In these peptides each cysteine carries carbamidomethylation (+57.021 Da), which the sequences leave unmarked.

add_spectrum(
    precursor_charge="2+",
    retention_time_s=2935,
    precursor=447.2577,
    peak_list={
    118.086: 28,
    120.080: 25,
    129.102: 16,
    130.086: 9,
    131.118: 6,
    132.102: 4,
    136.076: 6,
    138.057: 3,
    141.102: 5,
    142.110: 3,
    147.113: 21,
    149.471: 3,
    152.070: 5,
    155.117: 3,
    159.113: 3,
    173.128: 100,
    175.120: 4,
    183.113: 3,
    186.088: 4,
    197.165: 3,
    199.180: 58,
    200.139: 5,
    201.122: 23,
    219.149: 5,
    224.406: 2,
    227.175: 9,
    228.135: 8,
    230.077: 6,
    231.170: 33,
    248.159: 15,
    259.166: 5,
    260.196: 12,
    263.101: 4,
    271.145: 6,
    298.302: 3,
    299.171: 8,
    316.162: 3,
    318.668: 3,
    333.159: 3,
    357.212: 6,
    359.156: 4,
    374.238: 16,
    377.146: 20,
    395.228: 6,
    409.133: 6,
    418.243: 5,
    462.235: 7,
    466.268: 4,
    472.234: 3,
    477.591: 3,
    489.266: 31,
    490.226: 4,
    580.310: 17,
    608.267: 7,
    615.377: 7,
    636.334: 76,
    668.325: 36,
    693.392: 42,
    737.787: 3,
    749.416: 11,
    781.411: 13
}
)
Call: SLLNAFTK
Confidence in the match: high, 99%
Molecular formula: C41H68N10O12
Theoretical neutral mass: 892.5018 Da
Intensity explained: 36%
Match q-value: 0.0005
Stretches of unproven order: S1-L2
Ions assigned:
imm F 120.080
y1-H2O 129.102
y1-NH3 130.086
y1 147.113
a2 173.128
b2-H2O 183.113
b2 201.122
y2 248.159
internal-LNA 299.171
y3 395.228
y4 466.268
y5 580.310
y6 693.392

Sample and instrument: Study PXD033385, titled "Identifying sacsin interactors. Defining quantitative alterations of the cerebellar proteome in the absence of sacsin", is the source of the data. The study's record names Homo sapiens and Mus musculus. Experimental condition: strain: C57BL/6; material: cerebellum; genotype: Sacs knockout; extract: whole tissue lysate (8 M urea); method: Orbitrap Exploris 480. Protease used: trypsin. The fragmentation method was HCD.